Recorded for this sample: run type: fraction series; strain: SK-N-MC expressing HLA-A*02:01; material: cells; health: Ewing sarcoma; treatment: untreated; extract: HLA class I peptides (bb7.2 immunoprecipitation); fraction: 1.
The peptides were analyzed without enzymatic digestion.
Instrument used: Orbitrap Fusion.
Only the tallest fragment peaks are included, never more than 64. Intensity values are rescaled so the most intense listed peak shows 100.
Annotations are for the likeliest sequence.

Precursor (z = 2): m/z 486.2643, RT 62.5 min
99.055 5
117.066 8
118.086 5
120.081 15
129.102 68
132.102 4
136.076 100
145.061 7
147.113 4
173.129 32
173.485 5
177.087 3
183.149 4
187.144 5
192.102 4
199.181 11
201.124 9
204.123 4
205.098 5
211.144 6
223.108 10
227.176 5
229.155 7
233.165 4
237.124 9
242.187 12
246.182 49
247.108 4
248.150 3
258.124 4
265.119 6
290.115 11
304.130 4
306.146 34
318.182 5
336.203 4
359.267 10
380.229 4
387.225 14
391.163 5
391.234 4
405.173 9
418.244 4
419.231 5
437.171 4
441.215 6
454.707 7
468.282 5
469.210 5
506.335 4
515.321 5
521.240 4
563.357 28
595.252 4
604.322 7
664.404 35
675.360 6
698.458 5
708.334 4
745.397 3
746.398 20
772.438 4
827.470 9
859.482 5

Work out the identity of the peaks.
117.066 a2+, 118.086 y1+, 120.081 imm. F, 136.076 imm. Y, 145.061 b2+, 205.098 int GF, 229.155 y2-NH3+, 237.124 int YT-CO, 242.187 int IK, 246.182 y2+, 247.108 int YT-H2O, 265.119 int YT, 290.115 b3-H2O+, 306.146 int TGF, 318.182 int GFI, 359.267 y3+, 391.163 b4-H2O+, 419.231 int TGFI, 469.210 int YTGF, 506.335 y4+, 563.357 y5+, 595.252 b6-H2O+, 664.404 y6+, 708.334 b7-H2O+, 827.470 y7+

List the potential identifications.
#1 GSYTGFIKV	99%

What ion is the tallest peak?
m/z 136.076 is assigned as imm. Y, that is, the immonium ion of tyrosine.

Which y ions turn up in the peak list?
y1, y2, y3, y4, y5, y6 and y7.

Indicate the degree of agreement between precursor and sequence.
By calculation the m/z is 486.2635, which means an error of +1.7 ppm.

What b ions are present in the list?
b2.